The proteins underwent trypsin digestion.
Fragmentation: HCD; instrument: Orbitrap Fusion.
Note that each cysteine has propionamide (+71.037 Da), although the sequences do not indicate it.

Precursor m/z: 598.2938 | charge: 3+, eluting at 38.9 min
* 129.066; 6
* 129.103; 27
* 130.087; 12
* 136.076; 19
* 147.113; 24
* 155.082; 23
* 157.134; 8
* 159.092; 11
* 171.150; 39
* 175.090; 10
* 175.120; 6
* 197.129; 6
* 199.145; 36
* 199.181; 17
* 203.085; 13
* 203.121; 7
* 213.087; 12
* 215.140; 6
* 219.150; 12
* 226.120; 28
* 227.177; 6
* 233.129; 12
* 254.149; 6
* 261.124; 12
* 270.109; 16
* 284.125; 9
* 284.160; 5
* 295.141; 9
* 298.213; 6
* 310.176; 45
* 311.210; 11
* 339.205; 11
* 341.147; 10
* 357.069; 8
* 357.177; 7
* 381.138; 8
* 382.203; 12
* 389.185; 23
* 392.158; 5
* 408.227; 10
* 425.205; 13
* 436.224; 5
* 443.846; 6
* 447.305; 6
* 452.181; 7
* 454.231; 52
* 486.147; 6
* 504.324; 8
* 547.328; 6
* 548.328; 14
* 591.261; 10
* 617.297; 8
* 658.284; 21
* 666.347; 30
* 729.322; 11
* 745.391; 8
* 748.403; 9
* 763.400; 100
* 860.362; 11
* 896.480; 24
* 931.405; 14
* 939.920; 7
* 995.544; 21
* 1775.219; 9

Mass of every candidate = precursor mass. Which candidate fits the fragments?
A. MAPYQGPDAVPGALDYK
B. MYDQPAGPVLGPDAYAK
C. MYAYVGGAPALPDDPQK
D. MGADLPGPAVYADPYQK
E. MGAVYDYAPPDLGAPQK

Result: A, MAPYQGPDAVPGALDYK. Counting the matched b and y ions gives 10 for A, 2 for B, 1 for C, 1 for D and 1 for E.

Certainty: 99%
Labelled peaks:
763.400	y7+
454.231	int(PGALD)
310.176	y2+
666.347	y6+
226.120	int(PGA)
129.103	y1-H2O+
147.113	y1+
389.185	int(PYQ)
658.284	int(PYQGPD)
136.076	immonium Y
270.109	int(GPD)
931.405	b9+
425.205	y3+
203.085	b2+
130.087	y1-NH3+
382.203	y7++
339.205	int(PGAL)
860.362	b8+
591.261	b5+
175.090	a2+
341.147	int(GPDA)
284.125	int(PDA)
745.391	y7-H2O+
617.297	int(PGALDY)
357.177	int(GALD)
254.149	int(VPG)